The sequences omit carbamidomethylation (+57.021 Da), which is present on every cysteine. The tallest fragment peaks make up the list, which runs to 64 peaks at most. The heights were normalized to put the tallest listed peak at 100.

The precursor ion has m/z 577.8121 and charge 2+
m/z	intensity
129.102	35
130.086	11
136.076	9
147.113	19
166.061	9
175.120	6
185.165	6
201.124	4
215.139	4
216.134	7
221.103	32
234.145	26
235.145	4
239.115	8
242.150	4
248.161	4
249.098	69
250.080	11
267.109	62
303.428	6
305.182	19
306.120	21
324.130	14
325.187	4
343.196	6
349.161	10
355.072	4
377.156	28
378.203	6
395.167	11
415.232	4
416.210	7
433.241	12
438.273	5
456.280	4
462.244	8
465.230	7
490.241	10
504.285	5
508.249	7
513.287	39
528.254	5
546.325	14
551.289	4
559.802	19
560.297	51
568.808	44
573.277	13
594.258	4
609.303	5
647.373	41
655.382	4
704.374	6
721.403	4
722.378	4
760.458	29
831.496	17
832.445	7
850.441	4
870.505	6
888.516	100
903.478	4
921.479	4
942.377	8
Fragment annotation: 888.516: y(9) | 249.098: b(2)-H2O | 267.109: b(2) | 568.808: parent-H2O++ | 647.373: y(6) | 513.287: y(10)++ | 129.102: y(1)-H2O | 760.458: y(7) | 377.156: b(4)-H2O | 234.145: y(2) | 306.120: b(3)-H2O | 305.182: y(3) | 147.113: y(1) | 831.496: y(8) | 324.130: b(3) | 546.325: y(5) | 433.241: y(4) | 395.167: b(4) | 130.086: y(1)-NH3 | 490.241: b(5)-H2O | 239.115: a(2) | 416.210: y(4)-NH3 | 216.134: y(2)-H2O | 508.249: b(5) | 343.196: int. TLQ | 704.374: b(7)-H2O | 870.505: y(9)-H2O | 504.285: y(10)-H2O++ | 609.303: b(6) | 215.139: int. IT | 850.441: b(8) | 415.232: y(4)-H2O | 456.280: int. ITLQ | 722.378: b(7) | 921.479: b(9) | 325.187: int. TLQ-H2O | 242.150: int. LQ
Top hit: EHGAITLQASK
Conf.: 0.99
Modified residues: none | Elemental formula: C49H83N15O17 | Calculated monoisotopic mass: 1153.6091 Da | Residues whose order the peaks leave open: none

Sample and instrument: Protease for the digest: trypsin. Note that fragmentation was by HCD.